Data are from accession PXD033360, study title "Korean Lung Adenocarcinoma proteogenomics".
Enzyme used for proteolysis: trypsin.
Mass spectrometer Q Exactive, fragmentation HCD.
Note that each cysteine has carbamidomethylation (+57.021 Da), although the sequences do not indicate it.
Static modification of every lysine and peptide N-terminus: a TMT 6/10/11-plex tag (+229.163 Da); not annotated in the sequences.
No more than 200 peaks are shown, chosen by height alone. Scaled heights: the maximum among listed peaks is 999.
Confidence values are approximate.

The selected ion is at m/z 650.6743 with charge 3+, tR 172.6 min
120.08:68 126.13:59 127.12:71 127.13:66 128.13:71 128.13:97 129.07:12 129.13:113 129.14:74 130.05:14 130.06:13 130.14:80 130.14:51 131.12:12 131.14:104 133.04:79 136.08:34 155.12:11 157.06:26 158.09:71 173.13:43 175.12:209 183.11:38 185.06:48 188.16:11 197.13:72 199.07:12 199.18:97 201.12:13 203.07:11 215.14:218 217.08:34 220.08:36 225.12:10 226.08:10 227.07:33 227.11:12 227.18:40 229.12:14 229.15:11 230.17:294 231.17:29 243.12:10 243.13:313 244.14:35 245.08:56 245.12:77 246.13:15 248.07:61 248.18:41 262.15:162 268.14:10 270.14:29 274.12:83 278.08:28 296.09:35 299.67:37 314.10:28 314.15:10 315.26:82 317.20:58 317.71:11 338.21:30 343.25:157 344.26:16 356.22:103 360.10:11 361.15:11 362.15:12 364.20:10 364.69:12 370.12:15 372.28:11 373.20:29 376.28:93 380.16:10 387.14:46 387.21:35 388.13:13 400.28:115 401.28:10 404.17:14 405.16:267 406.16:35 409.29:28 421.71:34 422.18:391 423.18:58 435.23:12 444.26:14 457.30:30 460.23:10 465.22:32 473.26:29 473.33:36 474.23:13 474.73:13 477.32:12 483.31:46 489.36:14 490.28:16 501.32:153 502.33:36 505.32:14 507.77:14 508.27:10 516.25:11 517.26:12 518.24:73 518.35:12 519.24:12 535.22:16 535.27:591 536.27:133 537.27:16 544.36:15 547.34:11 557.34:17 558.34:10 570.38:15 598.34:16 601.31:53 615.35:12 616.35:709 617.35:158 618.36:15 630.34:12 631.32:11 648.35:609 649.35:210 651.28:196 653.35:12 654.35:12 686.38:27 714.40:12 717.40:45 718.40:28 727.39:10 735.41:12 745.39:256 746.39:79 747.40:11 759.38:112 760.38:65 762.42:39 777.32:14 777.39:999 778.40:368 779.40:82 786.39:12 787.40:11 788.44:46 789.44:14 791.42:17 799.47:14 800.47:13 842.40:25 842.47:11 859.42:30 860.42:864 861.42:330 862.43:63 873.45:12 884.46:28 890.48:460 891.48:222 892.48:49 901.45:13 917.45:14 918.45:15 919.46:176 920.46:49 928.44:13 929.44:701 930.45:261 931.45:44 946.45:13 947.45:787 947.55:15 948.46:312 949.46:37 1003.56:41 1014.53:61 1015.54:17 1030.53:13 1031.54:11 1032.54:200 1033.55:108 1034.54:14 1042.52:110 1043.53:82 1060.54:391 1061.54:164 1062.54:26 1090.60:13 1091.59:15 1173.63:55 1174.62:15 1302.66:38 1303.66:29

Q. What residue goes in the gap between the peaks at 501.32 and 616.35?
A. It works out to 115.03, which fits aspartate (D) (residue mass 115.03).

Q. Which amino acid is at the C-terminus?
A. R (arginine).

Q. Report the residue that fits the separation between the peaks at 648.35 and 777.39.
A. The gap amounts to 129.04; the matching residue is glutamate (E) at residue mass 129.04.

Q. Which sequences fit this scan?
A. LGTDEDSLIEIICSR
Assignment confidence: very high, 99%

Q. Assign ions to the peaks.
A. reporter ion (126.13), reporter ion (127.12), reporter ion (127.13), reporter ion (128.13), reporter ion (128.13), reporter ion (129.13), reporter ion (129.14), reporter ion (130.14), reporter ion (130.14), reporter ion (131.14), Imm-C(cam) (133.04), y1-NH3 (158.09), int SL-CO (173.13), y1 (175.12), int SL-H2O (183.11), int DS-H2O (185.06), int TD-H2O (199.07), int LI-CO (199.18), int SL (201.12), int DS (203.07), int IE-CO (215.14), int TD (217.08), int CS-CO (220.08), int IE-H2O (225.12), int DE-H2O (227.07), int LI (227.18), intact tag (230.17), intact tag iso1 (231.17), int IE (243.13), y2-H2O (244.14), int DE (245.08), y2-NH3 (245.12), int IC-CO (246.13), int CS (248.07), y2 (262.15), y4++ (268.14), int IC (274.12), a1 (315.26), int LIE-H2O (338.21), b1 (343.25), b1 iso1 (344.26), int LIE (356.22), int DED (360.10), int ICS (361.15), a2 (372.28), int IIC (387.21), b2 (400.28), b2 iso1 (401.28), y3-H2O (404.17), y3-NH3 (405.16), y3-NH3 iso1 (406.16), y3 (422.18), y3 iso1 (423.18), a3 (473.33), b3-H2O (483.31), b3 (501.32), b3 iso1 (502.33), int EIIC (516.25), y4-H2O (517.26), y4-NH3 (518.24), y4-NH3 iso1 (519.24), y4 (535.27), y4 iso1 (536.27), y4 iso2 (537.27), b4-H2O (598.34), b4 (616.35), b4 iso1 (617.35), b4 iso2 (618.36), y5-H2O (630.34), y5-NH3 (631.32), y5 (648.35), y5 iso1 (649.35), a5 (717.40), a5 iso1 (718.40), b5-H2O (727.39), b5 (745.39), b5 iso1 (746.39), b5 iso2 (747.40), y6-H2O (759.38), y6-H2O iso1 (760.38), y6 (777.39), y6 iso1 (778.40), y6 iso2 (779.40), b6-H2O (842.40), b6 (860.42), b6 iso1 (861.42), b6 iso2 (862.43), y7-NH3 (873.45), y7 (890.48), y7 iso1 (891.48), y7 iso2 (892.48), a7 (919.46), a7 iso1 (920.46), b7-H2O (929.44), b7-H2O iso1 (930.45), b7-H2O iso2 (931.45), b7 (947.45), b7 iso1 (948.46), b7 iso2 (949.46), y8 (1003.56), a8 (1032.54), a8 iso1 (1033.55), a8 iso2 (1034.54), b8-H2O (1042.52), b8-H2O iso1 (1043.53), b8 (1060.54), b8 iso1 (1061.54), b8 iso2 (1062.54), y9 (1090.60), y9 iso1 (1091.59), b9 (1173.63), b10 (1302.66), b10 iso1 (1303.66)

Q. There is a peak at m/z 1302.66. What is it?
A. Identity of m/z 1302.66: b10 - the first 10 residues (LGTDEDSLIE), charge 1+.

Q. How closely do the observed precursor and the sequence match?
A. Calculation gives m/z 650.6732, hence an error of +1.7 ppm.

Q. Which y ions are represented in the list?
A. y1, y2, y3, y4, y5, y6, y7, y8 and y9.